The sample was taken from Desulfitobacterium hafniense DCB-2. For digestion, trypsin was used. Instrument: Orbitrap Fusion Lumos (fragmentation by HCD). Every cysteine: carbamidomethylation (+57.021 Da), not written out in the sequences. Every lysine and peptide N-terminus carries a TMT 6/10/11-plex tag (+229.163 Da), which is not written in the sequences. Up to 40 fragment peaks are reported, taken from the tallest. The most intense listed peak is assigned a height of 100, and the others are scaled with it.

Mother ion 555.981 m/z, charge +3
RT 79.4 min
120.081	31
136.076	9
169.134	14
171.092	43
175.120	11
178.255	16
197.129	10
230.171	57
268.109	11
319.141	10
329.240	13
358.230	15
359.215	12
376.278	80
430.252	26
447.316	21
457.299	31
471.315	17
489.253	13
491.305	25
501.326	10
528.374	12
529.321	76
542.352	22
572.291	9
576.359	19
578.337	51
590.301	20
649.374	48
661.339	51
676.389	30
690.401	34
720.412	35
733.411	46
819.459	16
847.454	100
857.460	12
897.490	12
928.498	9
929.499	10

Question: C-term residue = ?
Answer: K, lysine.

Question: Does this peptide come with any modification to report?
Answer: None to report.

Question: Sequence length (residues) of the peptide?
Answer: The peptide is 12 residues long.

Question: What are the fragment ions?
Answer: 120.081 [imm(F)]; 230.171 [intact tag]; 319.141 [FGN internal]; 359.215 [b1]; 376.278 [y1]; 430.252 [b2]; 491.305 [y2]; 501.326 [a3]; 529.321 [b3]; 578.337 [y3]; 649.374 [y4]; 676.389 [b4]; 720.412 [y5]; 733.411 [b5]; 819.459 [a6]; 847.454 [b6]; 929.499 [b7-NH3]

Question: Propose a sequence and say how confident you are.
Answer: {"EAVFGNVAASDK": "almost certain"}

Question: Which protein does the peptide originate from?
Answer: DEAD/DEAH box helicase domain protein (Dhaf_0631, B8FV51), residues 494 to 505.

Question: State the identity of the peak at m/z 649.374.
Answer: Peak at m/z 649.374, assigned y4: the last 4 residues (ASDK), charge 1+.

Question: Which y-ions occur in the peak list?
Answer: y1, y2, y3, y4 and y5.